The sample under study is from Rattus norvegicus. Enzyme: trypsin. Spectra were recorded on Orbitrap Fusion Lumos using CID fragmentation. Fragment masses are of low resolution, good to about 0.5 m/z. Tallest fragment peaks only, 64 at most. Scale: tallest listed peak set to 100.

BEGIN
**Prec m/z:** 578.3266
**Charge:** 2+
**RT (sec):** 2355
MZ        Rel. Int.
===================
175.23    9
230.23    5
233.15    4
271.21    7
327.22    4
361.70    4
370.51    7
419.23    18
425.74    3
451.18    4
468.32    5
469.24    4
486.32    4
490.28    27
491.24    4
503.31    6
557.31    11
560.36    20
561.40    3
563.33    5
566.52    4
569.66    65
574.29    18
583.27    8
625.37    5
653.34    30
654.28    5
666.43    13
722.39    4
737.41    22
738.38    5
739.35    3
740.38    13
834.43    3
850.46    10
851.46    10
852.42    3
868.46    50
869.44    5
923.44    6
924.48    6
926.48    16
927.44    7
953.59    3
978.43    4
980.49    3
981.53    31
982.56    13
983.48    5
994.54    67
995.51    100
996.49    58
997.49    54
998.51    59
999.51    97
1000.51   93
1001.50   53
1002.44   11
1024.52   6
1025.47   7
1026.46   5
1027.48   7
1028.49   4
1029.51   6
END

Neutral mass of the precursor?
1154.639 Da, from (m/z − 1.00728) × 2.

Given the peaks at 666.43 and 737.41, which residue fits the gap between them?
gap=70.98; residue=alanine (A); residue mass=71.04

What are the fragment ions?
y1+ +R (175.23) | y4+ +SQI (503.31) | y5+ +Y (666.43) | y6+ +A (737.41) | b1+ +[TMTpro]-N (419.23) | b2+ +A (490.28) | b3+ +Y (653.34) | b4+ +S (740.38) | b5+ +Q (868.46) | b6+ +I (981.53) | y2-NH3+ (271.21) | y4-NH3+ (486.32) | b4-H2O+ (722.39) | b5-H2O+ (850.46) | a3+ (625.37) | parent-H2O++ (569.66) | b2+ isotope (491.24) | b3+ isotope (654.28) | y6+ isotope (738.38) | b5+ isotope (869.44) | b6+ isotope (982.56)

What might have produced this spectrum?
[TMTpro]-NAYSQIR (0.99)